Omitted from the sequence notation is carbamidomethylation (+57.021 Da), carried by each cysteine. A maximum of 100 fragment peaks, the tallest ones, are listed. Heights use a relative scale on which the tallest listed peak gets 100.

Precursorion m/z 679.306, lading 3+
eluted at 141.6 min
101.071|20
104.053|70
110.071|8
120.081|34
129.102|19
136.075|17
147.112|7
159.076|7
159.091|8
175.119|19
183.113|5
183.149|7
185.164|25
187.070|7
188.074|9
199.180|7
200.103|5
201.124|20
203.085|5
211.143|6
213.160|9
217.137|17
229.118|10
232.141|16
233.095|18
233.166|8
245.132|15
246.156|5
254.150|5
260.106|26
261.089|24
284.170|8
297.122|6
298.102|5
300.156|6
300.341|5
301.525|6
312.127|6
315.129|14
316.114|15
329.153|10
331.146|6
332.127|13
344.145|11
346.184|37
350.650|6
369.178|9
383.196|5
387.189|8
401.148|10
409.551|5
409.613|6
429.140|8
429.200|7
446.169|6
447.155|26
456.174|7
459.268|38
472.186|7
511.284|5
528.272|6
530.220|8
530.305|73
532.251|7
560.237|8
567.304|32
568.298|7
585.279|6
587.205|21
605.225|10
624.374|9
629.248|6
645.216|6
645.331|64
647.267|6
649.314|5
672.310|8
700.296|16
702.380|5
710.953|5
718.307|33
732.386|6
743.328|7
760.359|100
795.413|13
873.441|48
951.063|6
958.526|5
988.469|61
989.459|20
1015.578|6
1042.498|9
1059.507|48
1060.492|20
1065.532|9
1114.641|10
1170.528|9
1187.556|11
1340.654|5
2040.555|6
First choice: MEADIAAM(ox)QADLDDALNGR
Chance of being right: 98%
Mods: oxidation on M8
Elemental formula: C81H134N24O33S2
Monoisotopic mass: 2034.8987 Da
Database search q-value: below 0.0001
Residues the ladder does not order: M1-E2, A6-M8
Fragment annotation:
101.07 → immonium Q
104.05 → immonium M
159.08 → AD-CO internal
175.12 → y1
187.07 → AD internal
200.10 → QA internal
201.12 → DI-CO internal
229.12 → DI internal
232.14 → y2
233.10 → a2
261.09 → b2
298.10 → EAD-H2O internal
300.16 → ADI internal
315.13 → QAD internal
316.11 → EAD internal
329.15 → y3-NH3
332.13 → b3
344.15 → DLD internal
346.18 → y3
429.14 → b4-H2O
429.20 → EADI internal
447.16 → b4
459.27 → y4
530.31 → y5
560.24 → b5
585.28 → y11-H2O++
645.33 → y6
743.33 → y7-NH3
760.36 → y7
873.44 → y8
988.47 → y9
1059.51 → y10
1170.53 → y11-NH3
1187.56 → y11

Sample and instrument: In terms of species, the sample is from Dreissena rostriformis bugensis. Experimental condition: material: digestive gland. Proteins were digested with trypsin. Analysis was carried out on Q Exactive HF-X.